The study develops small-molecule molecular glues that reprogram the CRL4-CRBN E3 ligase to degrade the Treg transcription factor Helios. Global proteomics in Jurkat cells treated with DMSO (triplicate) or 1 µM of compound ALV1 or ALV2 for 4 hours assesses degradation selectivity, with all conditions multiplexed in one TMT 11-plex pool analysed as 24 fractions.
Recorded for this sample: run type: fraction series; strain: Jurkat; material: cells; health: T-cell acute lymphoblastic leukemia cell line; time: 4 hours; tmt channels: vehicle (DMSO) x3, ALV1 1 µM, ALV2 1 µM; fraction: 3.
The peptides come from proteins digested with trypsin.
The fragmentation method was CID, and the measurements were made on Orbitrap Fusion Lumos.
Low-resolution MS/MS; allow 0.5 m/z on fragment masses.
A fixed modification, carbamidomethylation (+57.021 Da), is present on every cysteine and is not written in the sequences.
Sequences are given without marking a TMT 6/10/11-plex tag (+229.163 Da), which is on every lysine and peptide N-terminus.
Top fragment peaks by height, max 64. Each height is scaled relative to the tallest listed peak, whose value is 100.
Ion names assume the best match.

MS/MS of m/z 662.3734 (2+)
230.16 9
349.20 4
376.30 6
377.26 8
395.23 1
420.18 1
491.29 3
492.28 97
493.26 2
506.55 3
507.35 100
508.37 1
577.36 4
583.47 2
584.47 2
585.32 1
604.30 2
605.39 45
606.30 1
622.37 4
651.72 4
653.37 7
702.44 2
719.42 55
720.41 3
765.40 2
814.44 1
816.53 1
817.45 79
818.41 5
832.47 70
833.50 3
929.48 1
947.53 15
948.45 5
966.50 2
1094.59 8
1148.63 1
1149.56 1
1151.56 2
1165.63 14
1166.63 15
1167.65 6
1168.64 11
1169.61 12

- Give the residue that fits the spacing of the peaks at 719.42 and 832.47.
  The interval measures 113.05 and matches leucine or isoleucine (L/I), residue mass 113.08.

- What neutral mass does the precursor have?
  Multiplying (m/z − 1.00728) by 2 gives a neutral mass of 1322.732 Da.

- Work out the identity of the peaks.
  349.20 → a1
376.30 → y1
377.26 → b1
492.28 → b2
493.26 → b2 iso1
507.35 → y2
508.37 → y2 iso1
577.36 → a3
605.39 → b3
606.30 → b3 iso1
622.37 → y3
653.37 → p-H2O(2+)
719.42 → y4
720.41 → y4 iso1
817.45 → b5
818.41 → b5 iso1
832.47 → y5
833.50 → y5 iso1
929.48 → y6-H2O
947.53 → y6
948.45 → b6

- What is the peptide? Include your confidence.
    FDLPDMK (0.99)

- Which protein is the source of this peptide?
  Interferon-induced, double-stranded RNA-activated protein kinase (EIF2AK2, P19525), residues 247 to 253.

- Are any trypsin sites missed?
  No, none.

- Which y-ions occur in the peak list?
  y1, y2, y3, y4, y5 and y6.

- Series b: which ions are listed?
  b1, b2, b3, b5 and b6.